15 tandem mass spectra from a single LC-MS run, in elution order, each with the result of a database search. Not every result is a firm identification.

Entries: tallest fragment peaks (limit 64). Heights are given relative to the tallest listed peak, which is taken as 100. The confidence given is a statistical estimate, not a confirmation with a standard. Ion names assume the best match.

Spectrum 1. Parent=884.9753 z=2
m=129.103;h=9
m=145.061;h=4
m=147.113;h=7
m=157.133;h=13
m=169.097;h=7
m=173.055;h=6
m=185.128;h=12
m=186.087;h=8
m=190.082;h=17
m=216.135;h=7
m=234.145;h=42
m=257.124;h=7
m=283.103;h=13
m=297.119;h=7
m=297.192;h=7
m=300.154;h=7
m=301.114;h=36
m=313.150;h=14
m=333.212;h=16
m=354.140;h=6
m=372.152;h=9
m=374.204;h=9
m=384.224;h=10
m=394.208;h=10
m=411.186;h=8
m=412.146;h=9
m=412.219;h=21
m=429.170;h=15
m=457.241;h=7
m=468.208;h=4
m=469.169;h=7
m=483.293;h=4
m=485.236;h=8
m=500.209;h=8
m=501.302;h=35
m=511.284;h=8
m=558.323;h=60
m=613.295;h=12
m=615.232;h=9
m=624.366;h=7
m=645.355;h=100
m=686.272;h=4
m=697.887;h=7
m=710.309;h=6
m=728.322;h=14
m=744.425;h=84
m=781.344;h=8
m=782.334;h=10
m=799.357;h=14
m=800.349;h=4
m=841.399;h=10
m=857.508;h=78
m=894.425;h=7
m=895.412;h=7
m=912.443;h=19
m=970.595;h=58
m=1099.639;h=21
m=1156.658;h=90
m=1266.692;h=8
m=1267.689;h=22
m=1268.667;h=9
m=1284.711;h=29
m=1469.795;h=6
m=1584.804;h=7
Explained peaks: y1 +K (147.113), y2 +S (234.145), y3 +V (333.212), y5 +PA (501.302), y6 +G (558.323), y7 +S (645.355), y8 +V (744.425), y9 +I (857.508), y10 +I (970.595), y11 +E (1099.639), y12 +G (1156.658), y13 +Q (1284.711), y15 +GQ (1469.795), b2 +LA (185.128), b3 +N[Deamidated] (300.154), b5 +GQ (485.236), b6 +Q (613.295), b8 +GE (799.357), b9 +I (912.443), y1-H2O (129.103), y2-H2O (216.135), y5-H2O (483.293), y13-H2O (1266.692), y13-NH3 (1267.689), y14-H2O^2+ (697.887), b5-NH3 (468.208), b8-H2O (781.344), b8-NH3 (782.334), b9-H2O (894.425), b9-NH3 (895.412), a2 (157.133), a5 (457.241), internal SG (145.061), internal PA (169.097), internal N[Deamidated]G (173.055), internal GQ (186.087), internal QQ (257.124), internal N[Deamidated]GQ (301.114), internal SGPA (313.150), internal AN[Deamidated]GQ (372.152), internal N[Deamidated]GQQ (429.170)
Plausible peptides: {"LAN[Deamidated]GQQGEIIVSGPAVSK": 0.99}
PTMs: deamidation on N3
Chemical formula: C76H129N21O27
Monoisotopic mass: 1767.9367 Da
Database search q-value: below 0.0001
Neutral mass: 1767.936 Da

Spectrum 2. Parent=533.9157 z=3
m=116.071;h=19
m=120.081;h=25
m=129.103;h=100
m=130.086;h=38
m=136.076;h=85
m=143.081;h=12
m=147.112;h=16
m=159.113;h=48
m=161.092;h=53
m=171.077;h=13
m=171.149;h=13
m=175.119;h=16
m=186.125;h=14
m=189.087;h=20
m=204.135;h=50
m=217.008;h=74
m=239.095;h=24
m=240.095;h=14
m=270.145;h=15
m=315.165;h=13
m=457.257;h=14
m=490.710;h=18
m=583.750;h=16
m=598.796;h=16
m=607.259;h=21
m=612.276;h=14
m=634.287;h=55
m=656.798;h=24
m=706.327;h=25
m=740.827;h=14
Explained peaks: y1 +K (147.112), y2 +G (204.135), y11^2+ (607.259), y12^2+ +V (656.798), y13^2+ +V (706.327), b2 +TS (189.087), y1-H2O (129.103), y1-NH3 (130.086), y2-H2O (186.125), y3-H2O (315.165), b2-H2O (171.077), b3-H2O (270.145), a2 (161.092)
Plausible peptides: {"TSVVVVGTQWGDEGK with a calcium ion in place of two protons (+37.947 Da); the site is not settled": 0.40}
Neutral mass: 1598.725 Da

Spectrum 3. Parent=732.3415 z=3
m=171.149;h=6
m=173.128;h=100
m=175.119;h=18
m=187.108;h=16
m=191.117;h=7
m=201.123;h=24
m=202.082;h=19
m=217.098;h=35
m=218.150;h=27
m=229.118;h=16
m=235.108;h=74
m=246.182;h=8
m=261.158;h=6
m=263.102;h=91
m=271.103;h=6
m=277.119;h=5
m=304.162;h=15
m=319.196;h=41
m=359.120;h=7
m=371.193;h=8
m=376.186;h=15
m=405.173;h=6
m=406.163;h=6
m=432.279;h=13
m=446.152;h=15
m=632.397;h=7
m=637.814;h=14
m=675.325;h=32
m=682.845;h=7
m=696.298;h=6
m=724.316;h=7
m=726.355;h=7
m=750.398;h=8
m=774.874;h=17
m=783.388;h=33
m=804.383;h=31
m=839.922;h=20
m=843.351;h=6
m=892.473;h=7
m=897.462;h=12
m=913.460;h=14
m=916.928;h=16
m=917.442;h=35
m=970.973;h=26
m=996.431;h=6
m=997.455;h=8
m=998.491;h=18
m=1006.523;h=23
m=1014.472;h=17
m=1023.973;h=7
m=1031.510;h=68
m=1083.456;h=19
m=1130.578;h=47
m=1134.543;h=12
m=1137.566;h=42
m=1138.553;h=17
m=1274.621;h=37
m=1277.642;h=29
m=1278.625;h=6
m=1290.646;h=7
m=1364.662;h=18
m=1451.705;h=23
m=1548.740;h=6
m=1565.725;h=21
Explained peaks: y2 +AK (218.150), y3 +T (319.196), y4 +L (432.279), y6 +SL (632.397), y8 +ME (892.473), y9 +N (1006.523), y10 +M (1137.566), y11 +H (1274.621), y11^2+ (637.814), y16^2+ (916.928), y18^2+ +DV (1023.973), b2 +FD (263.102), y2-NH3 (201.123), a2 (235.108), internal NED (359.120), internal SNED (446.152)
Plausible peptides: {"FDVSNEDIHMNMESLLTAK as its M+1 isotope": 0.99}
PTMs: none
Chemical formula: C93H148N24O33S2
Monoisotopic mass: 2193.0082 Da
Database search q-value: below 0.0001
Neutral mass: 2194.003 Da (M+1 peak)

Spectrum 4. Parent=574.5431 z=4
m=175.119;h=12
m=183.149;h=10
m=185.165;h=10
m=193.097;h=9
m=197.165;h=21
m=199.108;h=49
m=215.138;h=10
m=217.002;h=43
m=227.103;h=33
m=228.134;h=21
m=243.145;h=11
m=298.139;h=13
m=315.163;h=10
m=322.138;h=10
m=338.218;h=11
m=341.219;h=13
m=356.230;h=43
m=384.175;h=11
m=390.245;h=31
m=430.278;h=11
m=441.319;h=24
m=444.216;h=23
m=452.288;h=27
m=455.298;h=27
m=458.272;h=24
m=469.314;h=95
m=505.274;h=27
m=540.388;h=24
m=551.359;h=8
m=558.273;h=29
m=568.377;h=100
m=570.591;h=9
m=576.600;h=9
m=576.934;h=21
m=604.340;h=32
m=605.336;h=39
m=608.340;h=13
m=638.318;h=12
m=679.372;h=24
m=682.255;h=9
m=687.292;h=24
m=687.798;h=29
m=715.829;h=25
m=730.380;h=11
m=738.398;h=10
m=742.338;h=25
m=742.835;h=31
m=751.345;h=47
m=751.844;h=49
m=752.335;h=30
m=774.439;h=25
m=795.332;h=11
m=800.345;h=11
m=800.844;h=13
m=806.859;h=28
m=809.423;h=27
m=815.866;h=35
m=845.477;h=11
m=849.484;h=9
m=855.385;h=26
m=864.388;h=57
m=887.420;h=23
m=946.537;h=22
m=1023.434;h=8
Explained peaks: y5 (608.340), y6 +A (679.372), y8 +GL (849.484), y10^2+ +LD[Cation:Ca] (558.273), y13^2+ +AED (715.829), y14^2+ +A (751.345), y15^2+ +E (815.866), y16^2+ +P (864.388), b2 +KN (243.145), b3 +I (356.230), b4 +L (469.314), b5 +V (568.377), y3-NH3 (315.163), y14-H2O^2+ (742.338), y14-NH3^2+ (742.835), y15-H2O^2+ (806.859), y16-H2O^2+ (855.385), b3-H2O (338.218), b4-NH3 (452.288), b5-NH3 (551.359), a4 (441.319), a5 (540.388), internal PE-CO (199.108), internal PE (227.103), internal NI (228.134), internal PEA (298.139), internal NIL (341.219), y14^2+ isotope (751.844)
Plausible peptides: {"KNILVPEAAEDLDGLAYLQGK with a calcium ion in place of two protons (+37.947 Da) (unlocalised)": 0.90}
Neutral mass: 2294.143 Da

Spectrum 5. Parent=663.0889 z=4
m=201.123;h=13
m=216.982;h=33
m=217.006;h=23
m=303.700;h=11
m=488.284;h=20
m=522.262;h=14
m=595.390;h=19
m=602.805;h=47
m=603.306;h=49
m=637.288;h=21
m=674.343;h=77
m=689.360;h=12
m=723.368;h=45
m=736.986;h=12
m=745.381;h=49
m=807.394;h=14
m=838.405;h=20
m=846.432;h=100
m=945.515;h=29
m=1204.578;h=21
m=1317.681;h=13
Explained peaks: y4 (488.284), y5 +D (603.306), y6 +A (674.343), y7 +A (745.381), y8 +T (846.432), y9 +V (945.515), b10 (1204.578), b10^2+ (602.805), b11 +I (1317.681), b12^2+ +Q (723.368), internal VT (201.123)
Plausible peptides: {"KFLASHELDYIQMQVTAADEALR": 0.90}
PTMs: none
Chemical formula: C117H185N31O37S
Monoisotopic mass: 2648.3268 Da
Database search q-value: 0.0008
Neutral mass: 2648.326 Da

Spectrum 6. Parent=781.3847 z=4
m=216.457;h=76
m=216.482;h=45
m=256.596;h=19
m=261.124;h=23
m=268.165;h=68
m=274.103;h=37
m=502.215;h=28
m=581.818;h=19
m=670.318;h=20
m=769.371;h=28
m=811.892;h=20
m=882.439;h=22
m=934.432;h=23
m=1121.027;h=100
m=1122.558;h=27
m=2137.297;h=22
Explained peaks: y15^2+ (934.432), y18^2+ +PYL (1121.027), b3 +TGD (274.103), b5 +LD (502.215), b8 +PAV (769.371), internal PAV (268.165)
Plausible peptides: {"TGDLDPAVIPYLMDN[Deamidated]TEDFKTPEDIRR": 0.30}
Neutral mass: 3121.510 Da

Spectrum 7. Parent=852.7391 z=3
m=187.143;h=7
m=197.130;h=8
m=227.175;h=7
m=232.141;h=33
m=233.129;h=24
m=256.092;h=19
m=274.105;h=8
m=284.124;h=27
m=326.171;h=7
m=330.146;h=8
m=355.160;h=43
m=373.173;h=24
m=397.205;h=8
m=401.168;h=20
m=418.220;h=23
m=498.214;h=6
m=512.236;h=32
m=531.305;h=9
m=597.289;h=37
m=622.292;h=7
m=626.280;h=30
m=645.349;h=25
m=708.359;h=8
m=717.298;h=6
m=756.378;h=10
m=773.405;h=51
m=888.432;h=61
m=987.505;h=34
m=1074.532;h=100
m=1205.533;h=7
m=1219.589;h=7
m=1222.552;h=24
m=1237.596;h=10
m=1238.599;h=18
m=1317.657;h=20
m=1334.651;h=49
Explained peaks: y2 +GR (232.141), y3 +W (418.220), y4 +L (531.305), y5 +N (645.349), y6 +Q (773.405), y7 +D (888.432), y8 +V (987.505), y9 +S (1074.532), y10 +Y (1237.596), y11 +P (1334.651), b4 (401.168), b6 +PV (597.289), b12 (1222.552), y6-NH3 (756.378), y10-H2O (1219.589), b12-NH3 (1205.533), a3 (274.105), a4 (373.173), internal VP (197.130), internal PAD (284.124), internal PADL (397.205), internal PADLD (512.236), internal PADLDN (626.280)
Plausible peptides: {"EN[Deamidated]GVPVPADLDNPYSVDQNLWGR": 0.95}
PTMs: deamidation on N2
Chemical formula: C112H166N30O39
Monoisotopic mass: 2555.1928 Da
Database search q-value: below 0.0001
Neutral mass: 2555.195 Da

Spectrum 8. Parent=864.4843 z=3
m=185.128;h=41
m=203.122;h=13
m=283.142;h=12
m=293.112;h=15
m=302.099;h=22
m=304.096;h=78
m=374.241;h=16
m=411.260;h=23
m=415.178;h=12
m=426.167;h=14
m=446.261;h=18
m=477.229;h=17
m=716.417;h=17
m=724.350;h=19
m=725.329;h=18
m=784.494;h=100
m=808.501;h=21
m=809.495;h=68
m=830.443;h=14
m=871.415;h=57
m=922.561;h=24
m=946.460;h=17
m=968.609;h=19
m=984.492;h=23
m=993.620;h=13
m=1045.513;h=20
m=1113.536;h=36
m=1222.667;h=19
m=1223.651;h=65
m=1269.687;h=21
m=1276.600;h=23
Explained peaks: y3 +LNK (374.241), y7 (784.494), y9 +AL (968.609), y12 +DGE (1269.687), b7 (809.495), b8 +I (922.561), b9 +A (993.620), b11 +DD (1223.651), internal ADD (302.099), internal PTLV (411.260)
Plausible peptides: {"TN[Deamidated]RPLLIIADDVDGEALPTLVLNK": 0.80}
Neutral mass: 2590.431 Da

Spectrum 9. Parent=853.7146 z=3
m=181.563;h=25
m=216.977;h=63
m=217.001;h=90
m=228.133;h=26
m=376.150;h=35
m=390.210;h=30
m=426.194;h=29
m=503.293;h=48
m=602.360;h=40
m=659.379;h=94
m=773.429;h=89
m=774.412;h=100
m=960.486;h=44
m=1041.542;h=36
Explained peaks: y3 +NTR (390.210), y4 +L (503.293), y5 +V (602.360), y6 +G (659.379), y7 +N[Deamidated] (774.412), y8 +W (960.486), internal LN (228.133), internal DIM[Oxidation] (376.150)
Plausible peptides: {"ENDIM[Oxidation]DVWFDSGSSWN[Deamidated]GVLNTR": 0.65, "ENDIM[Oxidation]DVWFDSGSSWNGVLNTR as its M+1 isotope": 0.25}
Neutral mass: 2558.122 Da

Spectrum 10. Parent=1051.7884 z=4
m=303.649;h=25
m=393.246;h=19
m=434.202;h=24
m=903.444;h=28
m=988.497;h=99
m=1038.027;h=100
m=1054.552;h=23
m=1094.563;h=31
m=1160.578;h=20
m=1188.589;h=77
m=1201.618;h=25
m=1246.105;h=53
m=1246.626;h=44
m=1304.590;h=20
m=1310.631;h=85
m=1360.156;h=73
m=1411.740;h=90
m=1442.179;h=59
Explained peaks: y3 +FVK (393.246), y9 (1054.552), y10 +F (1201.618), y12 +PL (1411.740)
Plausible peptides: {"QETIKYPIPIPEHDIALTVN[Deamidated]GNSMEPLFYNGDVIFVK as its M+1 isotope": 0.45, "QETIKYPIPIPEHDIALTVNGN[Deamidated]SMEPLFYNGDVIFVK as its M+1 isotope": 0.10}
Neutral mass: 4203.124 Da (M+1 peak)

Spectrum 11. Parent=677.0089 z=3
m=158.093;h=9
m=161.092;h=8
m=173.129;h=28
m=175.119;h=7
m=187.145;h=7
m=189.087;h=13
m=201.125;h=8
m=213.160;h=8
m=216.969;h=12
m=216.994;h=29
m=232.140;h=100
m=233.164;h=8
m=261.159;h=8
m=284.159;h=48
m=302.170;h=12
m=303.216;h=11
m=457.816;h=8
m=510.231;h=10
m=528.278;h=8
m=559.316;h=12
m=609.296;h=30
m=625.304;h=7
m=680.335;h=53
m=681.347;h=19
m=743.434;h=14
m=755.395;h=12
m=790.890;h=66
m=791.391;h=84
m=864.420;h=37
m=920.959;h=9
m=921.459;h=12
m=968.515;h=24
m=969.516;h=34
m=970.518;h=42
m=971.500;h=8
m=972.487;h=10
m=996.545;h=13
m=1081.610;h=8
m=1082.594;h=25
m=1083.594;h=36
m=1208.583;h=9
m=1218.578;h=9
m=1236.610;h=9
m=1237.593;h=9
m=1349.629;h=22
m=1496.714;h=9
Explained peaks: none made
Plausible peptides: unassigned
Neutral mass: 2028.005 Da

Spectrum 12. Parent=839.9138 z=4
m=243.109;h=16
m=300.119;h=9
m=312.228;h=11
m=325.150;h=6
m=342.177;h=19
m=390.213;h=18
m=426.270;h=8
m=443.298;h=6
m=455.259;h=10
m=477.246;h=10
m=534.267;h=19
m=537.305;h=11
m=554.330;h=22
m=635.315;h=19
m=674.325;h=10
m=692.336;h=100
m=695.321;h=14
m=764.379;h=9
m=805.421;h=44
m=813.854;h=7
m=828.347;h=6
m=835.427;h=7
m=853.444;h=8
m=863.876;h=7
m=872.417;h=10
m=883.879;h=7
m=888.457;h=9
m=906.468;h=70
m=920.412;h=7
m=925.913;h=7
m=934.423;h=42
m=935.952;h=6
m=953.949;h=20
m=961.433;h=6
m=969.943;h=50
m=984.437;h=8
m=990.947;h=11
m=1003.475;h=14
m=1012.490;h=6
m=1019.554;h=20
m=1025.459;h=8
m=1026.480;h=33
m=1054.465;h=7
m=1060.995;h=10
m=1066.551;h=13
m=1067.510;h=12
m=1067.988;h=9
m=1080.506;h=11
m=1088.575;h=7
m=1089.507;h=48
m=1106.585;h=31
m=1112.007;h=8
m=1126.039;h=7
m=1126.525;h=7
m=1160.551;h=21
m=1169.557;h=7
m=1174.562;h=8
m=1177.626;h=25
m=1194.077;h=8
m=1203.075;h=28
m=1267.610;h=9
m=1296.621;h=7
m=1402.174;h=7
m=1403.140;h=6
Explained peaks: none made
Plausible peptides: not identified
Neutral mass: 3355.626 Da

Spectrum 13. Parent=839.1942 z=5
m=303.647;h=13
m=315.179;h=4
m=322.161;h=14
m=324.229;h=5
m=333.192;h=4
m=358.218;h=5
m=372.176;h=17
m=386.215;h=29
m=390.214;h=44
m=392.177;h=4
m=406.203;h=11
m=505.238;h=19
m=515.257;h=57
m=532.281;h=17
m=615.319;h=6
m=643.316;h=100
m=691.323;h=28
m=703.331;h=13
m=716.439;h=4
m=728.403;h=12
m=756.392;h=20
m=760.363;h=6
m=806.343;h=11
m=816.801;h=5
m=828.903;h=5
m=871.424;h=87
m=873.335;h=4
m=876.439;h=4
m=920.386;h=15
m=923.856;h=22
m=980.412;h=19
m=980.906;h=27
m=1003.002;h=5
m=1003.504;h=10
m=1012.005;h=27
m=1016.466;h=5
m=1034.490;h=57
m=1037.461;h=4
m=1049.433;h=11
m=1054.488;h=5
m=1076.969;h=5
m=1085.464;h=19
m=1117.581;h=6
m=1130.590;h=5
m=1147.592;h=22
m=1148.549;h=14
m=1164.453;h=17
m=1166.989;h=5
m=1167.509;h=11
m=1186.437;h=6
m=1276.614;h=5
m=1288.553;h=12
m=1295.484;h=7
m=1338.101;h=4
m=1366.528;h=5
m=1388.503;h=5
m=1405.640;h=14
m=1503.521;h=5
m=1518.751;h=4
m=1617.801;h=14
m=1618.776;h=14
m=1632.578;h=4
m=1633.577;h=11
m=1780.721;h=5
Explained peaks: y2 +WK (333.192), y3 +G (390.214), y4 +D (505.238), y5 +W (691.323), y6 +D (806.343), y7 +N (920.386), y8 +E (1049.433), y9 +D (1164.453), y10 +M (1295.484), y11 +A (1366.528), y12 +D[Cation:Na] (1503.521), y13 +E (1632.578), y13^2+ (816.801), y14^2+ +I (873.335), y15^2+ +T (923.856), y16^2+ +I (980.412), y18^2+ +PI (1085.464), y19^2+ +Y (1166.989), b3 +RSA (315.179), b4 +A (386.215), b5 +E (515.257), b6 +Q (643.316), b6^2+ (322.161), b7 +I (756.392), b8 +D (871.424), b9 +Y (1034.490), b10 +I (1147.592), b11 +E (1276.614), b12 +E (1405.640), b12^2+ (703.331), b13 +L (1518.751), b14 +V (1617.801), b17^2+ +NKY (1012.005), y18-NH3^2+ (1076.969), b9-H2O (1016.466), b17-H2O^2+ (1003.002), b17-NH3^2+ (1003.504), a4 (358.218), a6 (615.319), a7 (728.403), internal PII (324.229), internal IEE (372.176), internal IDY (392.177), y16^2+ isotope (980.906)
Plausible peptides: {"RSAAEQIDYIEELVNKYPIITIEDAMDENDWDGWK + a sodium ion in place of a proton (+21.982 Da) (site open)": 0.90}
Neutral mass: 4190.935 Da

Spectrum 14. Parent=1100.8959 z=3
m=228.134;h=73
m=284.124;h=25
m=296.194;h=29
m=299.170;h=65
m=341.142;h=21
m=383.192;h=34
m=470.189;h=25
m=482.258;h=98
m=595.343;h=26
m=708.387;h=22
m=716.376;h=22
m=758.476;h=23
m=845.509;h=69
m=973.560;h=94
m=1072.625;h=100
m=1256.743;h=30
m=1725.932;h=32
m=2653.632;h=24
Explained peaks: y7 (758.476), y8 +S (845.509), y9 +Q (973.560), y10 +V (1072.625), y12 +AL (1256.743), y16 (1725.932), b3 +DAP (284.124), b4 +V (383.192), b5 +V (482.258), b6 +I (595.343), internal VQ (228.134), internal PVV (296.194), internal PEN (341.142), internal PENE (470.189)
Plausible peptides: {"DAPVVILDEATAYTDPENEALVQSSIAQLVK as its M+1 isotope": 0.75, "DAPVVILDEATAYTDPEN[Deamidated]EALVQSSIAQLVK": 0.15}
Neutral mass: 3299.666 Da (M+1 peak)

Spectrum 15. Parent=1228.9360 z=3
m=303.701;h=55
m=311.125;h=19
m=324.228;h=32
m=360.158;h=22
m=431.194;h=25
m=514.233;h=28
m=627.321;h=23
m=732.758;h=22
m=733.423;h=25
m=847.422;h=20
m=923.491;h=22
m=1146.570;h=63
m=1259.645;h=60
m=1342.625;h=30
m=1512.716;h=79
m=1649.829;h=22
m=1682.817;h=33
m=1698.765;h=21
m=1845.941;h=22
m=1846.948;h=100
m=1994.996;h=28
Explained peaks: y7 (847.422), y10 +GEI (1146.570), y11 +L (1259.645), y14 +YNI (1649.829), y16 +PV (1845.941), y16^2+ (923.491), b3 +DMI (360.158), b4 +A (431.194), b5-H2O (514.233), b6-H2O (627.321), y16 isotope (1846.948)
Plausible peptides: {"DMIATIENFAQEQAEFPVYNILGEIHTYGELK as its M+1 isotope": 0.55}
Neutral mass: 3683.786 Da (M+1 peak)

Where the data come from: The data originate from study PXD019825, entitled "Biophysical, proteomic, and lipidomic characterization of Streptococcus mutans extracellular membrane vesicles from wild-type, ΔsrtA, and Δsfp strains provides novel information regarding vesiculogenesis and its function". The sample is from Streptococcus mutans serotype C. Streptococcus mutans wild type and deletion mutants of sortase A and the 4'-phosphopantetheinyl transferase Sfp were compared. These runs are the proteomes of cytoplasmic membrane preparations from each strain. The design tests how the gene deletions change the membrane proteome. Sample conditions: material: cytoplasmic membrane; medium: Terleckyj defined medium; genotype: sfp deletion. Digested with trypsin. Spectra from Q Exactive HF.